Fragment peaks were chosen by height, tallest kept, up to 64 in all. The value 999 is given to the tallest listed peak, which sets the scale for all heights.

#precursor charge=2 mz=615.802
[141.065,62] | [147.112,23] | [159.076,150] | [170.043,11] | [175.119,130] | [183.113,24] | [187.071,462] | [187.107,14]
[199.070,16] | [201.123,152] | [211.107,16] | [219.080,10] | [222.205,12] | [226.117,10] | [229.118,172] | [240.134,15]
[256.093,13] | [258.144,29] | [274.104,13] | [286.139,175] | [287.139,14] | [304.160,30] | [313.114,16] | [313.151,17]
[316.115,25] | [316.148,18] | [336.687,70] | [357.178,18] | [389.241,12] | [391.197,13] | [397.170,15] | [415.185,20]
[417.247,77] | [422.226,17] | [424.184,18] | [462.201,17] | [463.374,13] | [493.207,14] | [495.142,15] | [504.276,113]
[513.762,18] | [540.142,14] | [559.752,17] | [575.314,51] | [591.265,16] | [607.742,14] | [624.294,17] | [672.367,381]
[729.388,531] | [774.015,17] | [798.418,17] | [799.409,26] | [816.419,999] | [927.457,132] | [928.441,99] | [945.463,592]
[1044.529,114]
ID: GEVESGPASIER (secure, 99%)
Cleavages seen: 10 of 11
Source protein: Transporter (B9G79_04070, A0A1Z3N5N6)
Protein positions: 801-812
Taxon: Bdellovibrio bacteriovorus
Stretches of unproven order: G1-E2
Fragment assignments: 159.076 -> a2; 175.119 -> y1; 183.113 -> int(SI-H2O); 187.071 -> b2; 201.123 -> int(SI); 211.107 -> int(EV-H2O); 226.117 -> int(GPA); 229.118 -> int(EV); 256.093 -> int(ESG-H2O); 258.144 -> a3; 274.104 -> int(ESG); 286.139 -> b3; 304.160 -> y2; 313.151 -> int(SGPA); 316.148 -> int(VES); 336.687 -> y6++; 397.170 -> b4-H2O; 415.185 -> b4; 417.247 -> y3; 504.276 -> y4; 513.762 -> y10-H2O++; 575.314 -> y5; 672.367 -> y6; 729.388 -> y7; 816.419 -> y8; 928.441 -> y9-NH3; 945.463 -> y9; 1044.529 -> y10

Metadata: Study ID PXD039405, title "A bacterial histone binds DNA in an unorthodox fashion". Sample conditions: organism: Bdellovibrio bacteriovorus; material: cells; extract: whole cell extract; method: Q Exactive, HCD, 120 min gradient. For digestion, trypsin was used. Fragmentation = HCD.